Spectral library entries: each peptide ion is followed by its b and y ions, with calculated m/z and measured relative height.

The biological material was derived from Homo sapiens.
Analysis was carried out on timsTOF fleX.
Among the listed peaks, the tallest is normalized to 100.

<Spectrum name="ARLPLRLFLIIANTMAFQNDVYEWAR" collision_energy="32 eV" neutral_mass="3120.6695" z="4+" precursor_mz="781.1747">
<mz_array>823.41 862.52 898.04 938.44 971.58 1035.61 1052.48 1150.14 1180.54</mz_array>
<intensity_array>37 67 45 74 100 13 44 63 28</intensity_array>
<assignment>"y6" "b15^2+" "b16^2+" "y7" "b17^2+" "b18^2+" "y8" "b20^2+" "y9"</assignment>
</Spectrum>

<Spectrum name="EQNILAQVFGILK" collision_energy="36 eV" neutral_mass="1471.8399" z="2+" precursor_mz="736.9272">
<mz_array>373.28 797.42 875.53 896.48 988.62 1101.70</mz_array>
<intensity_array>6 34 16 15 100 44</intensity_array>
<assignment>"y3" "b7" "y8" "b8" "y9" "y10"</assignment>
</Spectrum>

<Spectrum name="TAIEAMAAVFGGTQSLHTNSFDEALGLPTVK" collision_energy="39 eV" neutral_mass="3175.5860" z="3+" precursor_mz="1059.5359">
<mz_array>858.44 914.98 927.55 950.96 979.00 994.48 1005.51 1029.53 1042.58 1058.04 1062.53 1086.55 1160.08 1220.60 1245.14</mz_array>
<intensity_array>29 76 29 9 57 42 100 31 47 56 40 55 62 10 43</intensity_array>
<assignment>"b9" "y17^2+" "y9" "b19^2+" "y18^2+" "b20^2+" "b10" "y19^2+" "y10" "y20^2+" "b11" "y21^2+" "y22^2+" "b13" "y24^2+"</assignment>
</Spectrum>

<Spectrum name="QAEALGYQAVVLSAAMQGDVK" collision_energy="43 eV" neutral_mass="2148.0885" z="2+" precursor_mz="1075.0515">
<mz_array>861.41 906.43 932.45 1019.52 1031.52 1118.59 1130.58 1330.70</mz_array>
<intensity_array>19 85 96 44 60 48 100 65</intensity_array>
<assignment>"b8" "y9" "b9" "y10" "b10" "y11" "b11" "b13"</assignment>
</Spectrum>

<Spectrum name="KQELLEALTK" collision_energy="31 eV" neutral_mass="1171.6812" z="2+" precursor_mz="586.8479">
<mz_array>812.45 916.53 925.54 1026.58 1044.59</mz_array>
<intensity_array>86 24 67 90 100</intensity_array>
<assignment>"b7" "y8" "b8" "b9" "y9"</assignment>
</Spectrum>

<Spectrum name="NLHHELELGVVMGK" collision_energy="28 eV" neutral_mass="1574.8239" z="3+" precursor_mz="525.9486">
<mz_array>631.29 715.37 832.46 873.42 945.54 986.51 1043.53 1074.59 1142.60</mz_array>
<intensity_array>37 49 13 63 100 51 40 28 33</intensity_array>
<assignment>"b5" "b13^2+" "y8" "b7" "y9" "b8" "b9" "y10" "b10"</assignment>
</Spectrum>